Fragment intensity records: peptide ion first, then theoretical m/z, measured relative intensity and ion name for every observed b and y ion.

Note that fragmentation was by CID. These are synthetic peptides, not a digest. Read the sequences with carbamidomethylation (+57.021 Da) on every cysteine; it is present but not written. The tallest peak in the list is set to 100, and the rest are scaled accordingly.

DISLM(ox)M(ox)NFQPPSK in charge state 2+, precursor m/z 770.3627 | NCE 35
331.198 | 7 <y3>
428.250 | 100 <y4>
429.234 | 16 <b4>
556.309 | 17 <y5>
576.270 | 2 <b5>
612.791 | 12 <y10²⁺>
656.307 | 52 <y11²⁺>
703.377 | 4 <y6>
712.849 | 2 <y12²⁺>
723.305 | 2 <b6>
817.420 | 4 <y7>
837.348 | 2 <b7>
964.456 | 8 <y8>
984.417 | 8 <b8>
1111.491 | 15 <y9>
1112.475 | 81 <b9>
1209.528 | 2 <b10>
1311.607 | 2 <y11>
1393.613 | 2 <b12>

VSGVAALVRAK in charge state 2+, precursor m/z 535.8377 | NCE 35
187.108 | 5 <b2>
218.150 | 2 <y2>
244.129 | 14 <b3>
293.705 | 10 <y5²⁺>
329.224 | 4 <y6²⁺>
343.198 | 10 <b4>
364.742 | 18 <y7²⁺>
374.251 | 17 <y3>
414.235 | 21 <b5>
427.266 | 4 <b9²⁺>
442.787 | 52 <y9²⁺>
462.785 | 9 <b10²⁺>
473.319 | 36 <y4>
485.272 | 14 <b6>
486.303 | 63 <y10²⁺>
586.404 | 35 <y5>
598.356 | 9 <b7>
657.441 | 55 <y6>
697.424 | 3 <b8>
728.478 | 100 <y7>
827.546 | 7 <y8>
853.525 | 9 <b9>
884.568 | 11 <y9>
924.562 | 9 <b10>
971.600 | 4 <y10>

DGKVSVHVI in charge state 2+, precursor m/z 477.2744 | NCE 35
231.170 | 8 <y2>
301.151 | 4 <b3>
362.193 | 100 <b7²⁺>
368.229 | 7 <y3>
391.250 | 7 <y7²⁺>
400.219 | 9 <b4>
411.727 | 75 <b8²⁺>
419.761 | 36 <y8²⁺>
467.298 | 3 <y4>
487.251 | 1 <b5>
554.330 | 15 <y5>
586.320 | 9 <b6>
653.398 | 20 <y6>
723.378 | 25 <b7>
822.447 | 2 <b8>